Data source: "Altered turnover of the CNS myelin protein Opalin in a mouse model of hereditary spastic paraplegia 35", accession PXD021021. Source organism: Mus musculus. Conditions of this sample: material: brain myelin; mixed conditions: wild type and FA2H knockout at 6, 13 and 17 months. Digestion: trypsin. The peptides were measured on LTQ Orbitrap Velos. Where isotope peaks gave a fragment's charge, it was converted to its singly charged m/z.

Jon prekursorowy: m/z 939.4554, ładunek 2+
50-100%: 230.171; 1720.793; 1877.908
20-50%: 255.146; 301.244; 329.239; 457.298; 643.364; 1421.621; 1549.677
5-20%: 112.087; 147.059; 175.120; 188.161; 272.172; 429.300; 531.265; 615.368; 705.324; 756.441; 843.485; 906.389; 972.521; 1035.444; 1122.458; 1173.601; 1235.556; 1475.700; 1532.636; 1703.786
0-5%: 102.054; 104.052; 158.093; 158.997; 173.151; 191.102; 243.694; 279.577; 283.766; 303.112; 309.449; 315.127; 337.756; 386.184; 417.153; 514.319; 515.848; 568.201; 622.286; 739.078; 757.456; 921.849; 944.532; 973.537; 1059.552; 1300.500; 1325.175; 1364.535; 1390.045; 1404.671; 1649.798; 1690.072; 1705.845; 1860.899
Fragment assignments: {"y1": 175.12, "y2": 272.17, "y5": 531.27, "y6": 705.32, "y8": 906.39, "y9": 1035.44, "y10": 1122.46, "y11": 1235.56, "y13": 1421.62, "y14": 1549.68, "b1": 329.24, "b2": 457.30, "b3": 514.32, "b4": 643.36, "b5": 756.44, "b6": 843.49, "b7": 972.52, "b8": 1059.55, "b9": 1173.60, "b11": 1404.67, "b12": 1475.70, "b14": 1703.79, "y1-NH3": 158.09, "y2-NH3": 255.15, "y3-NH3": 386.18, "y14-NH3": 1532.64, "a1": 301.24, "a2": 429.30, "a4": 615.37, "a7": 944.53, "prec": 1877.91, "internal C[+71.0371]GA": 303.11, "internal NC[+71.0371]GA": 417.15, "Imm-E": 102.05, "Imm-M": 104.05, "Imm-R-NH3": 112.09, "cleaved tag": 230.17}
ID: [+229.1629]-VQGELSESNC[+71.0371]GAMPR - confident, 99%
Mods: a TMT 6/10/11-plex tag on the N-terminus and propionamide on C10
Mass error: -0.6 ppm
Cleavages seen: 14 of 14
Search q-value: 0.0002
Protein: Contactin-associated protein 1 (Cntnap1, O54991)
Measured neutral mass: 1876.896 Da
Order taken from the database: none